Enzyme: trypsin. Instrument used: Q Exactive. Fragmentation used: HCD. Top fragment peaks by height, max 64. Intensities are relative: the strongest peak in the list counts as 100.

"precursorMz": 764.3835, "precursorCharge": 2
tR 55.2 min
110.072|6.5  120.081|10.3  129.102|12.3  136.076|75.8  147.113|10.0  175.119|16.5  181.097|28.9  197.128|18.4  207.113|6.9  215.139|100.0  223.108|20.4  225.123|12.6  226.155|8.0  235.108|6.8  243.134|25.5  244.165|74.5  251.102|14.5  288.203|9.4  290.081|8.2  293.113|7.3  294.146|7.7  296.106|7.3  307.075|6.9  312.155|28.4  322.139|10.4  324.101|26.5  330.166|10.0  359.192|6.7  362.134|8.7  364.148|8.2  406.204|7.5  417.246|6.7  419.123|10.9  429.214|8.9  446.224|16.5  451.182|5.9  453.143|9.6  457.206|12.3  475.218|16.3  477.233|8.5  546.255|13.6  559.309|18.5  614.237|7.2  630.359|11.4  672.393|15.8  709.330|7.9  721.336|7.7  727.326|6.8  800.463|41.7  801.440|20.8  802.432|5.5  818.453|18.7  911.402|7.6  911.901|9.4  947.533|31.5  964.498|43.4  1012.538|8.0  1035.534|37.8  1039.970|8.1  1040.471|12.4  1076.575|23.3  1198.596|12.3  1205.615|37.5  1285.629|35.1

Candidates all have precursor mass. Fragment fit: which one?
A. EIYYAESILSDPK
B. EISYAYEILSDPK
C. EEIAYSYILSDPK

B, that is, EISYAYEILSDPK. Matched b and y ion counts: 9 for A, 14 for B and 6 for C.

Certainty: 0.99
Fragment ions: 129.102 = y1-H2O | 136.076 = imm(Y) | 147.113 = y1 | 207.113 = YA-CO internal | 215.139 = a2 | 223.108 = SY-CO internal | 225.123 = b2-H2O | 226.155 = y2-H2O | 235.108 = YA internal | 243.134 = b2 | 244.165 = y2 | 251.102 = SY internal | 293.113 = YE internal | 312.155 = b3-H2O | 322.139 = SYA internal | 330.166 = b3 | 359.192 = y3 | 364.148 = AYE internal | 446.224 = y4 | 475.218 = b4-H2O | 477.233 = AYEI internal | 546.255 = b5-H2O | 559.309 = y5 | 672.393 = y6 | 727.326 = b6 | 801.440 = y7 | 964.498 = y8 | 1035.534 = y9 | 1198.596 = y10 | 1285.629 = y11
Probable co-eluting peptide: YC(cam)EEFGLNVEIR (2+, m/z 764.86): 175.119 = y1 | 288.203 = y2 | 324.101 = b2 | 417.246 = y3 | 453.143 = b3 | 630.359 = y5 | 800.463 = y7 | 947.533 = y8 | 1076.575 = y9 | 1205.615 = y10